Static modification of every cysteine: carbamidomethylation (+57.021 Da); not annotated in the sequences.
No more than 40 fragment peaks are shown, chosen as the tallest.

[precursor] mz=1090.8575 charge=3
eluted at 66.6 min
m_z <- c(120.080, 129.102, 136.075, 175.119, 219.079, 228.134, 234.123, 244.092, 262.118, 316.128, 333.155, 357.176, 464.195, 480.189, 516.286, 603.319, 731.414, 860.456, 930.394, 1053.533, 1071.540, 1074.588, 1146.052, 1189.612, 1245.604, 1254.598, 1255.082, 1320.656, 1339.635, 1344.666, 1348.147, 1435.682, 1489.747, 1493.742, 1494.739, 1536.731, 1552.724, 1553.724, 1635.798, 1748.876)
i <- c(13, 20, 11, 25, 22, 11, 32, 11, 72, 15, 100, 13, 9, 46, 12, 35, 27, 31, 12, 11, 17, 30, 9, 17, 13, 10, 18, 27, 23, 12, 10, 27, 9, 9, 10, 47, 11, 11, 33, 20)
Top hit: NFAM[+15.9949]IGLGCGEGGEIIVTDMDTIEKSNLNR
Est. probability: 99%
Modifications: oxidation on M4
Formula: C136H224N38O49S3
Calculated mass: 3269.5366 Da
Bonds covered: 17 of 29
Protein's organism: Homo sapiens
Neutral mass: 3269.551 Da
Order not fixed by the main ion series: N1-F2, G6-C9, G10-I15, T22-I23, N27-N29
Fragment matches: 333.155 -> b3, 262.118 -> b2, 1536.731 -> y13, 480.189 -> b4, 603.319 -> y5, 1635.798 -> y14, 234.123 -> a2, 860.456 -> y7, 1074.588 -> y9, 1320.656 -> y11, 1435.682 -> y12, 731.414 -> y6, 175.119 -> y1, 1339.635 -> y25²⁺, 219.079 -> int(AM[+15.9949]), 1748.876 -> y15, 1189.612 -> y10, 316.128 -> b3-NH3, 120.080 -> imm(F), 357.176 -> int(GGEI), 516.286 -> y4, 244.092 -> int(GEG), 228.134 -> int(NL), 1146.052 -> y21²⁺

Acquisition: The material is from Homo sapiens. Sample details: clinical group: histologically normal; time: fetal; material: testis; extract: basic reversed-phase peptide fractionation; method: basic reversed-phase fractionation, LTQ Orbitrap Elite; fraction: 28. The proteins underwent trypsin digestion. MS/MS fragmentation: HCD.